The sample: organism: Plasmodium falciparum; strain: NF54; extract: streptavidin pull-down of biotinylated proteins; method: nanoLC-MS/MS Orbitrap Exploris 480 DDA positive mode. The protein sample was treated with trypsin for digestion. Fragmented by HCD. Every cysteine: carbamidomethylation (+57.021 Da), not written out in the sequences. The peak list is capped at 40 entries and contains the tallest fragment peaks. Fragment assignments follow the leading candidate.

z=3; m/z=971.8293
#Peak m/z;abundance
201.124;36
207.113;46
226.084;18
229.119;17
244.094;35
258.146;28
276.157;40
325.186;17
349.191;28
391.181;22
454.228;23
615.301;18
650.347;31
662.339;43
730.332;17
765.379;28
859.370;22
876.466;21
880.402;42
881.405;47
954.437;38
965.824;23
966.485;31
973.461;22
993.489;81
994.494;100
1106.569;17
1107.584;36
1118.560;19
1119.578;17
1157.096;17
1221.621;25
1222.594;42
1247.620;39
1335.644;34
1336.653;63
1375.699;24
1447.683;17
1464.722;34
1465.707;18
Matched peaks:
276.157  y2
391.181  y3
662.339  y6
876.466  y8
1118.560  y10
1247.620  y11
1375.699  y12
1157.096  y20 2+
229.119  b2
730.332  b6
859.370  b7
258.146  y2-H2O
615.301  y11-H2O 2+
954.437  b8-H2O
201.124  a2
965.824  precursor-H2O 3+
325.186  int. PIN
454.228  int. PINE
Assignment: EVEDKEEIPINELKENQTISLADEK (90%)
Elemental formula: C124H205N31O49
Theoretical neutral mass: 2912.4502 Da
Bond coverage: 11 of 24
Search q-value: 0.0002
Precursor neutral mass: 2912.466 Da
Stretches of unproven order: E1-V2, E3-K5, I8-L13, N16-Q17, T18-I19, S20-A22, E24-K25
Likely also present: SFNEQNDILDDTSLSSR, 2+, precursor 970.95. Ions: y6 650.347, y7 765.379, y8 880.402, y9 993.489, y10 1106.569, y12 1335.644